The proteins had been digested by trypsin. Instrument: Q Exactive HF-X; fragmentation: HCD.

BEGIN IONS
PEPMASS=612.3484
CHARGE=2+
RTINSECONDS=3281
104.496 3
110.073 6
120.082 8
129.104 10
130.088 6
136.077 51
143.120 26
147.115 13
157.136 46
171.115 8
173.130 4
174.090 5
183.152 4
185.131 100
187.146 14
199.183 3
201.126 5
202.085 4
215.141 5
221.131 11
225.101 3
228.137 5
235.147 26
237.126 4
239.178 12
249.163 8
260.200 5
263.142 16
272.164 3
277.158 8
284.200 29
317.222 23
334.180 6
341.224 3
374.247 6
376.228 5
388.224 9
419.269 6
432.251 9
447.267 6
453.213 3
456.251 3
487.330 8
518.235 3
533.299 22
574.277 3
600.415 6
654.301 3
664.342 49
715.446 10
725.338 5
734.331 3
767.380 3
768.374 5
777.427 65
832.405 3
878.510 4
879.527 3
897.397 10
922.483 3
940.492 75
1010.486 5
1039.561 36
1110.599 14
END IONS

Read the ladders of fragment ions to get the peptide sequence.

For precursor m/z 612.3484 and charge 2+: neutral mass 1222.682 Da.

With water plus a proton (19.018) as the starting point, the y ladder from the C-terminus reads:
y1 147.115: +128.097 = K
y2 260.200: +113.085 = L/I
y3 317.222: +57.022 = G
y4 432.251: +115.029 = D
y5 533.299: +101.048 = T
y6 664.342: +131.043 = M
y7 777.427: +113.085 = L/I
y8 940.492: +163.065 = Y
y9 1039.561: +99.069 = V
y10 1110.599: +71.038 = A
Between the last y ion and the whole peptide (MH+): 113.09 = L/I

Reading from the N-terminal end, the b series starts at a proton (1.007):
b2 185.131: +184.124 = a gap that fits A + L/I (order open)
b3 284.200: +99.069 = V
b4 447.267: +163.067 = Y

The matching sequence is LAVYLMTDGLK, which has a calculated mass of 1222.663 Da. Telling L from I takes more than these masses.

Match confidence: very high
Peak annotations:
- 147.12: y1 +K
- 260.20: y2 +L
- 317.22: y3 +G
- 432.25: y4 +D
- 533.30: y5 +T
- 664.34: y6 +M
- 777.43: y7 +L
- 940.49: y8 +Y
- 1039.56: y9 +V
- 1110.60: y10 +A
- 185.13: b2 +LA
- 284.20: b3 +V
- 447.27: b4 +Y
- 129.10: y1-H2O
- 130.09: y1-NH3
- 922.48: y8-H2O
- 157.14: a2
- 419.27: a4
- 143.12: internal AV-CO
- 171.12: internal AV
- 235.15: internal VY-CO
- 249.16: internal YL-CO
- 263.14: internal VY
- 277.16: internal YL
- 334.18: internal AVY
- 376.23: internal VYL
- 136.08: imm(Y)